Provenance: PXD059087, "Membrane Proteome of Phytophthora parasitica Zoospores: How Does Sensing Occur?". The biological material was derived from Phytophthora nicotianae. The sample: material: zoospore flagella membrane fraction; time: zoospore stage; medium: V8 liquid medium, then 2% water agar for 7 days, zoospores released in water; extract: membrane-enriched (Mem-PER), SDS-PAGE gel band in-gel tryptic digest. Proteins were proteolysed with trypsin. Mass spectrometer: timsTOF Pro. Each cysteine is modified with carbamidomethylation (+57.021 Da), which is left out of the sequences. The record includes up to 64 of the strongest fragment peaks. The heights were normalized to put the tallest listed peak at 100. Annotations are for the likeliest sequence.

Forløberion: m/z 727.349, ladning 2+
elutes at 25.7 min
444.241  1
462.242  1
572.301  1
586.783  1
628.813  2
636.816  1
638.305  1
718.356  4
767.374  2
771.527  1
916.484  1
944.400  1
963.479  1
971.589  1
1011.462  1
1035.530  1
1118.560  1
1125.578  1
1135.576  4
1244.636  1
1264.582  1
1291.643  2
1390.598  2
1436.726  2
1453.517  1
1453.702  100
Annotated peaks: y6 at 767.374; b4 at 444.241; b5 +Q at 572.301; b8 +DYI at 963.479; b10 +AT at 1135.576; b11++ +H at 636.816; p-H2O++ at 718.356; p at 1453.702
Best hit: KSDLQDYIATHY
Match confidence: fairly confident
PTMs: none
Chemical formula: C65H96N16O22
Calculated mass: 1452.6885 Da
Explained intensity: 84%
Cleavages seen: 6 of 11
Observed mass: 1452.683 Da
Termini: one end was not made by the enzyme